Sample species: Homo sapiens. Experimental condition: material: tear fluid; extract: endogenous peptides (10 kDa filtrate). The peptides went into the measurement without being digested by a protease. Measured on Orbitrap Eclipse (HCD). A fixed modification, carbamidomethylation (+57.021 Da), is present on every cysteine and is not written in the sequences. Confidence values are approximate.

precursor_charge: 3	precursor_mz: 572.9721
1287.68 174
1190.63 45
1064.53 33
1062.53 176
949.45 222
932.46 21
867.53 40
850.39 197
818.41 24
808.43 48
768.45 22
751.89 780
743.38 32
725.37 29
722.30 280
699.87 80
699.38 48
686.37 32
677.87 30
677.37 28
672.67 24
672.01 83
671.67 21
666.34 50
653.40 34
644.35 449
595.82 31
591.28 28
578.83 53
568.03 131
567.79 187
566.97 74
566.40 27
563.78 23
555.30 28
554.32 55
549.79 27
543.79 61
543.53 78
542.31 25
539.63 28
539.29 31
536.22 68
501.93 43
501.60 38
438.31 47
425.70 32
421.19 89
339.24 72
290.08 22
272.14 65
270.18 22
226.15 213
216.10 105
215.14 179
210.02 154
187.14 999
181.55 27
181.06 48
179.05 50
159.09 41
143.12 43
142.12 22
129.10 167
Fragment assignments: 421.19 is y3+ | 536.22 is y4+ | 722.30 is y5+ | 850.39 is y6+ | 425.70 is y6++ | 949.45 is y7+ | 1062.53 is y8+ | 1190.63 is y9+ | 595.82 is y9++ | 1287.68 is y10+ | 644.35 is y10++ | 751.89 is y12++ | 501.60 is y12+++ | 808.43 is y13++ | 539.29 is y13+++ | 215.14 is b2+ | 768.45 is b7+ | 867.53 is b8+ | 699.38 is y11-H2O++ | 699.87 is y11-NH3++ | 743.38 is y12-NH3++ | 187.14 is a2+ | 566.97 is parent-H2O+++ | 216.10 is internal SQ | 226.15 is internal PK | 272.14 is internal DR | 339.24 is internal PKI | 438.31 is internal PKIV | 159.09 is imm W | 501.93 is y12+++ 13C
Top hit: TLSQPKIVKWDRDM [99%]
PTMs: none
Calculated mass: 1715.9029 Da
Mass error: -4.9 ppm
Intensity explained: 73%
Bond coverage: 10 of 13
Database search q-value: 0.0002
Protein match: Beta-2-microglobulin (B2M, P61769)
Protein positions: 106-119
Protein's organism: Homo sapiens
Observed mass: 1715.894 Da
Order not fixed by the main ion series: S3-Q4, R12-M14